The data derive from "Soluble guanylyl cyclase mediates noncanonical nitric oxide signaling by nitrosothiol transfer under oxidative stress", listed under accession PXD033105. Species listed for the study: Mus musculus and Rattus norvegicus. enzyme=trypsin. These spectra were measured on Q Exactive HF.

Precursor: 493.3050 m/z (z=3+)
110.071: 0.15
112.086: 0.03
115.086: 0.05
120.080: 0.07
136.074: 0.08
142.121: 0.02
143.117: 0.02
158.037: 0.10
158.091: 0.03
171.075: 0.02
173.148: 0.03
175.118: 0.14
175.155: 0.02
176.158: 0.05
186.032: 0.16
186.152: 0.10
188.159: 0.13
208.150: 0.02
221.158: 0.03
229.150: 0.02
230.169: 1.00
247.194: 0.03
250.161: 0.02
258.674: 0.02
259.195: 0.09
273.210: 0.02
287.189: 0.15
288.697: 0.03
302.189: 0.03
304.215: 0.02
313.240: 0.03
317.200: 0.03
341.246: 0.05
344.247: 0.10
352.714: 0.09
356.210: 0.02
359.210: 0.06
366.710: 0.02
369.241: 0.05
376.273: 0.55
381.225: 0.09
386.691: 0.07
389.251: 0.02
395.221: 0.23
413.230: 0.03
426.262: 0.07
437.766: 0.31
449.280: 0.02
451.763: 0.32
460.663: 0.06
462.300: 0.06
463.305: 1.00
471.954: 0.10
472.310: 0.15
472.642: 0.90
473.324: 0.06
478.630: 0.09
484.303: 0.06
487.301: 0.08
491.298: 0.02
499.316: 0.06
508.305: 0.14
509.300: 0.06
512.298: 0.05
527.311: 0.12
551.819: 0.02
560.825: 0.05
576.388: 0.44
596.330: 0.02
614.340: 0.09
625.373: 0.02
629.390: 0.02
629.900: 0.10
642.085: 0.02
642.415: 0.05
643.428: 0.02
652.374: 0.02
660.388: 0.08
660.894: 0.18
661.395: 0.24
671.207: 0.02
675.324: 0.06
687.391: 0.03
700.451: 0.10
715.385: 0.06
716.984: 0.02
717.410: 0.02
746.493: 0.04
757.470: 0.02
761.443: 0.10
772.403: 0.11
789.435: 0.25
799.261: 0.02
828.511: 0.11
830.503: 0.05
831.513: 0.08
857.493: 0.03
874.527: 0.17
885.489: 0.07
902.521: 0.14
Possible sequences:
#1 [TMT6plex]-RGTSTGIISK[TMT6plex]	0.95
Mods: a TMT 6/10/11-plex tag on the N-terminus and a TMT 6/10/11-plex tag on K10 | Elemental formula: C58[13C]8H118N16[15N]2O19 | Theoretical neutral mass: 1476.9030 Da | Explained intensity: 47% | Bond coverage: 5 of 9 | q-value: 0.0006 | Residues the ladder does not order: R1-T5
Ions assigned: 376.273 (y1), 463.305 (y2), 576.388 (y3), 288.697 (y3²⁺), 746.493 (y5), 366.710 (b5²⁺), 789.435 (b6), 395.221 (b6²⁺), 902.521 (b7), 451.763 (b7²⁺), 508.305 (b8²⁺), 551.819 (b9²⁺), 426.262 (b2-NH3), 527.311 (b3-NH3), 614.340 (b4-NH3), 715.385 (b5-NH3), 772.403 (b6-NH3), 885.489 (b7-NH3), 761.443 (a6), 874.527 (a7), 487.301 (prec-H2O³⁺), 112.086 (immonium R-NH3), 230.169 (cleaved tag)